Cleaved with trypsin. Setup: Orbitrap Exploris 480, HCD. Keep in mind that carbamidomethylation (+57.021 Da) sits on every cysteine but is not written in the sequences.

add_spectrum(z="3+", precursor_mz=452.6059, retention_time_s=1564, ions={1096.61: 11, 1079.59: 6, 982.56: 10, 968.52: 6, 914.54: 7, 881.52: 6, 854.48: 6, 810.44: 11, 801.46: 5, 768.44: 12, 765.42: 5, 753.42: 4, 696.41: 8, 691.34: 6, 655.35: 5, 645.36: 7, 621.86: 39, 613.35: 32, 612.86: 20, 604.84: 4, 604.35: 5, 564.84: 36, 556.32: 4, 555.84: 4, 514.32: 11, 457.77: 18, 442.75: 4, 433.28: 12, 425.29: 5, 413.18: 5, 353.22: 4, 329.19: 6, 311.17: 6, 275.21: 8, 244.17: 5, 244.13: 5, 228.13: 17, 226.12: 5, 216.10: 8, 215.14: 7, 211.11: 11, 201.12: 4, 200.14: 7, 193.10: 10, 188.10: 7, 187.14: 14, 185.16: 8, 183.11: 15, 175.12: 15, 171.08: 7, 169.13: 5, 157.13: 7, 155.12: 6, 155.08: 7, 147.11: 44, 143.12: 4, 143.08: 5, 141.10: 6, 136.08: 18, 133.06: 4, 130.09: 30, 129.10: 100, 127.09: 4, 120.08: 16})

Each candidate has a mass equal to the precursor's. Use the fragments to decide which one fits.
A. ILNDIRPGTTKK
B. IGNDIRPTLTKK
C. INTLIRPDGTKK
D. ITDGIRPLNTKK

C, which is INTLIRPDGTKK.

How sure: confident, 99%
Assignments:
129.10  y1-18
130.09  y1-17
147.11  y1
187.14  internal TL-28
188.10  internal NT-28
200.14  a2
211.11  b2-17
215.14  internal TL
216.10  internal NT
228.13  b2
275.21  y2
311.17  b3-18
329.19  b3
433.28  y4
457.77  y8^2+
514.32  y9^2+
555.84  y10-18^2+
556.32  y10-17^2+
564.84  y10^2+
612.86  y11-18^2+
613.35  y11-17^2+
621.86  y11^2+
645.36  y6
801.46  y7
914.54  y8